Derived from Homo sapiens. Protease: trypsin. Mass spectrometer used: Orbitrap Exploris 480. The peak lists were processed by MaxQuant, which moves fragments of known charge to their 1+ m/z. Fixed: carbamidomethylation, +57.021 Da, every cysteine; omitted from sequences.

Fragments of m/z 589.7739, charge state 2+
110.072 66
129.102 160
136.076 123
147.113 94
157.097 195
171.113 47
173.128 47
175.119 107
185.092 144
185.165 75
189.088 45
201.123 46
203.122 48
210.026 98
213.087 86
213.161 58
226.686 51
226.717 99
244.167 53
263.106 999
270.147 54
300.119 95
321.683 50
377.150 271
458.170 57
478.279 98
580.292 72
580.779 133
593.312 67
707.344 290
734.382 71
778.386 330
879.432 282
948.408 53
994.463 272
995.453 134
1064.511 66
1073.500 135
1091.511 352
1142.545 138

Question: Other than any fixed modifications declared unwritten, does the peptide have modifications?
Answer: No, none.

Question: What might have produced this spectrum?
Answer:
1) SPDTANDGFVR - 0.99

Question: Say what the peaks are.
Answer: [(1091.511, "y10"), (778.386, "y7"), (707.344, "y6"), (879.432, "y8"), (994.463, "y9"), (157.097, "a2"), (185.092, "b2"), (1073.500, "y10-H2O"), (175.119, "y1"), (478.279, "y4"), (300.119, "b3"), (213.087, "internal PD"), (593.312, "y5")]

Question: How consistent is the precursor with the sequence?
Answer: From the calculated m/z, 589.7755, an error of -2.6 ppm follows.

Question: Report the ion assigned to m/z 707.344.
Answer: The peak at m/z 707.344 is assigned to y6, which represents the last 6 residues (NDGFVR), charge 1+.

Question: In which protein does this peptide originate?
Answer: Heterogeneous nuclear ribonucleoprotein H (HNRNPH1, P31943), residues 104 to 114 (not unique: other genes encoding it, 1).